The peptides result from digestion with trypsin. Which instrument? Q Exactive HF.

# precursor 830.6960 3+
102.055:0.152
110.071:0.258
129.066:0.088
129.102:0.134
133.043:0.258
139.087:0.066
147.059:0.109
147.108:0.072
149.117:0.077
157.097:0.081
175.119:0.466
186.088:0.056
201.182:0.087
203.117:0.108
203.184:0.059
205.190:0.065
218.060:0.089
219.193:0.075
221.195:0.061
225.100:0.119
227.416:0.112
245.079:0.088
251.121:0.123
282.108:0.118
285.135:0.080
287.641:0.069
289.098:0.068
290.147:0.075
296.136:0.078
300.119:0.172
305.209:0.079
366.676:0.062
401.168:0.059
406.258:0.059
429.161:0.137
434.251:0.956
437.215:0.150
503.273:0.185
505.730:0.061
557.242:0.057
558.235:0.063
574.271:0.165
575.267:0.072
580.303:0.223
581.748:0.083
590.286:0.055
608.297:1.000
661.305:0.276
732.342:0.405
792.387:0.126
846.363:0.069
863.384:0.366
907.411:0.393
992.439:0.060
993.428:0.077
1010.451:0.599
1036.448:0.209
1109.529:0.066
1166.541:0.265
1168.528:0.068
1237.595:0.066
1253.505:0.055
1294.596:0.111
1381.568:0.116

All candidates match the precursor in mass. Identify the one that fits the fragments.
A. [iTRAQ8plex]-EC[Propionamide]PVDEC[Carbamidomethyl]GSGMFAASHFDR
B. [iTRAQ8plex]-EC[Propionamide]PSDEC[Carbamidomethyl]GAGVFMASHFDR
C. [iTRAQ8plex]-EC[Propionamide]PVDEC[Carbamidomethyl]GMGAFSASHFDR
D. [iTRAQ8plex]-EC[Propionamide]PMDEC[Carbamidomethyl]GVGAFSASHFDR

Option B: [iTRAQ8plex]-EC[Propionamide]PSDEC[Carbamidomethyl]GAGVFMASHFDR. Match counts for b and y ions: 10 for A, 21 for B, 10 for C and 10 for D.

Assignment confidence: strong
Explained peaks:
mz,ion
102.06,imm E
110.07,imm H
129.07,internal GA
129.10,internal GV-CO
133.04,imm C(cam)
157.10,internal GV
175.12,y1
186.09,internal GAG
218.06,internal C[Carbamidomethyl]G
225.10,internal SH
245.08,internal DE
282.11,internal PSD-H2O
285.14,internal HF
287.64,y4²⁺
289.10,internal C[Carbamidomethyl]GA
290.15,y2
296.14,internal ASH
300.12,internal PSD
366.68,y6²⁺
406.26,a1
429.16,internal PSDE
434.25,b1
437.22,y3
505.73,y8²⁺
557.24,y4-NH3
574.27,y4
575.27,y10-NH3²⁺
580.30,a2
590.29,b2-H2O
608.30,b2
661.31,y5
732.34,y6
792.39,b4
846.36,y7-NH3
863.38,y7
907.41,b5
992.44,y8-H2O
993.43,y8-NH3
1010.45,y8
1036.45,b6
1109.53,y9
1166.54,y10
1253.51,b8
1294.60,y12
1381.57,b10